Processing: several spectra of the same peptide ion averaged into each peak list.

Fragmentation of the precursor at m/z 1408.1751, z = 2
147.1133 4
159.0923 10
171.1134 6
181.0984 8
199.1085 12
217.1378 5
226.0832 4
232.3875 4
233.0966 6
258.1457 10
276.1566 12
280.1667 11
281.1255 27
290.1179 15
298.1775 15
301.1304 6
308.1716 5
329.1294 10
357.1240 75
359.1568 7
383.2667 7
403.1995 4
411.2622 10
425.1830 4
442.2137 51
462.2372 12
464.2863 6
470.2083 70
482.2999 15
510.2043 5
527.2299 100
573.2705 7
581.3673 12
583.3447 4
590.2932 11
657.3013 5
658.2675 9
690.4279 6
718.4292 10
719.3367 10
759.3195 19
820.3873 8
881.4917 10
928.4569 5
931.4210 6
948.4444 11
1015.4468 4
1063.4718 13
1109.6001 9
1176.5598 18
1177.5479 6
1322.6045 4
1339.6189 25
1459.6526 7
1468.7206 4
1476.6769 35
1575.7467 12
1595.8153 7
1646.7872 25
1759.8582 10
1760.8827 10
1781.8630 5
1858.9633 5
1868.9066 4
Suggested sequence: Q(-17.03)NMIGMTPTVIAVHYLDQTEQWEK, probability 0.99
Modifications: cyclisation to pyroglutamate on Q1 | Source protein: Complement C3 (C3, P01027)
Identified fragments:
mz,ion
147.1133,y(1)
159.0923,W immonium
171.1134,int(IG)
181.0984,int(TP-H2O)
199.1085,int(TP)
226.0832,b(2)
233.0966,int(MT)
258.1457,y(2)-H2O
276.1566,y(2)
280.1667,int(PTV-H2O)
290.1179,int(GMT)
298.1775,int(PTV)
301.1304,int(HY)
308.1716,int(AVH)
329.1294,a(3)
357.1240,b(3)
359.1568,int(QTE)
383.2667,int(VIAV)
403.1995,int(IGMT)
411.2622,int(PTVI)
442.2137,a(4)
462.2372,y(3)
470.2083,b(4)
482.2999,int(PTVIA)
510.2043,b(5)-NH3
527.2299,b(5)
573.2705,y(4)-NH3
581.3673,int(PTVIAV)
590.2932,y(4)
658.2675,b(6)
719.3367,y(5)
759.3195,b(7)
820.3873,y(6)
931.4210,y(7)-NH3
948.4444,y(7)
1063.4718,y(8)
1176.5598,y(9)
1177.5479,y(9) isotope
1339.6189,y(10)
1575.7467,y(12)
1646.7872,y(13)
1759.8582,y(14)
1760.8827,y(14) isotope

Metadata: Sample source (organism): Mus musculus. Fragmentation mode: HCD.